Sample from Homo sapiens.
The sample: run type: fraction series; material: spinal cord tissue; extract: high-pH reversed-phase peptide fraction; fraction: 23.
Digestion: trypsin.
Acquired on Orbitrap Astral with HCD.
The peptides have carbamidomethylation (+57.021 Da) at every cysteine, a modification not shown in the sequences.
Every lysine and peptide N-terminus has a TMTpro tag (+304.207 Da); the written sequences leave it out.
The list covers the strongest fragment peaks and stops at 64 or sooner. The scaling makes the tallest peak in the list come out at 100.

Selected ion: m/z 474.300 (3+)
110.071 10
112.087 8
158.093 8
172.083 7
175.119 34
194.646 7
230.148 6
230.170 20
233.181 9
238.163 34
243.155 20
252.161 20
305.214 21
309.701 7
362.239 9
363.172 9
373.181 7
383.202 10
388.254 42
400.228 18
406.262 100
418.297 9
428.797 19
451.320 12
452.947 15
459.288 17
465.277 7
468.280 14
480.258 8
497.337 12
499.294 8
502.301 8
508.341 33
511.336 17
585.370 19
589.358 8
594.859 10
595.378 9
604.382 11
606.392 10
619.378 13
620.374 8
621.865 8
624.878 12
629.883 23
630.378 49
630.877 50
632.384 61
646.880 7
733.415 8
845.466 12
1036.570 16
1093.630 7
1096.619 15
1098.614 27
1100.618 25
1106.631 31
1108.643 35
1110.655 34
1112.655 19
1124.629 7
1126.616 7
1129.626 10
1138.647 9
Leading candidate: IGNKPAGR
Est. probability: 0.90
Theoretical neutral mass: 1419.8807 Da | Explained intensity: 14% | Bond coverage: 5 of 7 | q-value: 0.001 | From protein: Peptidyl-prolyl cis-trans isomerase E (PPIE, Q9UNP9) | Location: 148-155 | Measured neutral mass: 1419.878 Da | Order taken from the database: G2-N3, P5-A6
Peak assignments:
110.071 10 ?
112.087 8 imm. R-NH3
158.093 8 y1-NH3
172.083 7 ?
175.119 34 y1
194.646 7 ?
230.148 6 ?
230.170 20 ?
233.181 9 ?
238.163 34 ?
243.155 20 ?
252.161 20 ?
305.214 21 whole tag
309.701 7 ?
362.239 9 ?
363.172 9 ?
373.181 7 ?
383.202 10 y4-NH3
388.254 42 ?
400.228 18 y4
406.262 100 ?
418.297 9 b1
428.797 19 ?
451.320 12 ?
452.947 15 ?
459.288 17 ?
465.277 7 y6-NH3^2
468.280 14 ?
480.258 8 ?
497.337 12 ?
499.294 8 ?
502.301 8 y7^2
508.341 33 ?
511.336 17 b4^2
585.370 19 ?
589.358 8 b3
594.859 10 ?
595.378 9 b6^2
604.382 11 ?
606.392 10 ?
619.378 13 ?
620.374 8 ?
621.865 8 ?
624.878 12 ?
629.883 23 ?
630.378 49 ?
630.877 50 ?
632.384 61 ?
646.880 7 ?
733.415 8 ?
845.466 12 ?
1036.570 16 ?
1093.630 7 ?
1096.619 15 ?
1098.614 27 ?
1100.618 25 ?
1106.631 31 ?
1108.643 35 ?
1110.655 34 ?
1112.655 19 ?
1124.629 7 ?
1126.616 7 ?
1129.626 10 ?
1138.647 9 ?